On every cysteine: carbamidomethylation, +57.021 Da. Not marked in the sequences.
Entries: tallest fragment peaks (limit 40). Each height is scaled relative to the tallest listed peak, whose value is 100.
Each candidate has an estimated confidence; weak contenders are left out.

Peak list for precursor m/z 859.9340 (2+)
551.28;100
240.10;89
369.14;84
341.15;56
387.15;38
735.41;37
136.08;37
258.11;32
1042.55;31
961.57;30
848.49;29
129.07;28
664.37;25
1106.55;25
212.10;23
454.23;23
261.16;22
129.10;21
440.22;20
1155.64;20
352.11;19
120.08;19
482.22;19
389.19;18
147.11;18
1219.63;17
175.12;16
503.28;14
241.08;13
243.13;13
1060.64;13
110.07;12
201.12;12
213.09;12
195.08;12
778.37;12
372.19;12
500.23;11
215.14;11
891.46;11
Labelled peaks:
ion	m/z
y1-H2O+	129.10
y1+	147.11
b2-H2O+	240.10
b2-NH3+	241.08
b2+	258.11
y2+	261.16
b3-H2O+	369.14
y3-H2O+	372.19
b3+	387.15
b4-H2O+	482.22
b4+	500.23
y4+	503.28
y6+	778.37
y7+	891.46
y9-CH4SO+	1042.55
y9+	1106.55
y10-CH4SO+	1155.64
y10+	1219.63
Best match: EQEIISQLM(+15.99)QLENK
Reliability: secure
Other contenders: nothing close
PTMs: oxidation on M9
Elemental formula: C72H123N19O27S
Calculated monoisotopic mass: 1717.8557 Da
Precursor mass error: -1.3 ppm
Backbone bonds with an ion: 9 of 13
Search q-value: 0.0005
Precursor neutral mass: 1717.853 Da
Order taken from the database: E1-Q2, S6-Q7, M9-Q10, L11-E12

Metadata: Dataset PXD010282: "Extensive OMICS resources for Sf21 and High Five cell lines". Species in the dataset: Spodoptera frugiperda and Trichoplusia ni. Recorded for this sample: strain: Sf21; material: cells; extract: tryptic peptides, high pH reversed-phase prefractionated; method: MaxQuant Andromeda peak list, HCD FTMS. Digestion was done with trypsin. The software merged each recognised isotope cluster into one peak at charge 1.